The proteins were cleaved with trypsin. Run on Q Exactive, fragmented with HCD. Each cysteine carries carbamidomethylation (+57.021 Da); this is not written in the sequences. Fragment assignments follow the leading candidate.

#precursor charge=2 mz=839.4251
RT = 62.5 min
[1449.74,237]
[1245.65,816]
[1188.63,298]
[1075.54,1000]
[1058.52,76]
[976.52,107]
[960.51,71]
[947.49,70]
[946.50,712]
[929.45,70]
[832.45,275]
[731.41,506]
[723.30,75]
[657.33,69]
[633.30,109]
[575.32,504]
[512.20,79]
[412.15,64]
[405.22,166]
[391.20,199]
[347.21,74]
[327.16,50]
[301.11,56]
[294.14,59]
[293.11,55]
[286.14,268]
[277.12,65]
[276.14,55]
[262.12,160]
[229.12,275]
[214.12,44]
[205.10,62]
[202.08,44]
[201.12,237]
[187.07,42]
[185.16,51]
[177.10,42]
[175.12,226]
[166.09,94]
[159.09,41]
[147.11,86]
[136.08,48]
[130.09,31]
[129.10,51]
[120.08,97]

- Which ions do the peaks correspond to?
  {"175.12": "y1 +R", "391.20": "y3 +TD", "575.32": "y5 +AL", "731.41": "y7 +GV", "832.45": "y8 +T", "946.50": "y9 +N", "1075.54": "y10 +E", "1188.63": "y11 +L", "1245.65": "y12 +G", "1449.74": "y14 +GF", "229.12": "b2 +VE", "286.14": "b3 +G", "1058.52": "y10-NH3", "929.45": "b9-H2O", "201.12": "a2", "177.10": "internal GF-CO", "187.07": "internal EG", "205.10": "internal GF", "262.12": "internal GFG", "120.08": "imm(F)"}

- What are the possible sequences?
  VEGFGLENTGVALTDR
ID confidence: very strong

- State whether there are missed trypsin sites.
  None were missed.

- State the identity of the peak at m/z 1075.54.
  The m/z 1075.54 peak is y10, meaning the last 10 residues (ENTGVALTDR), charge 1+.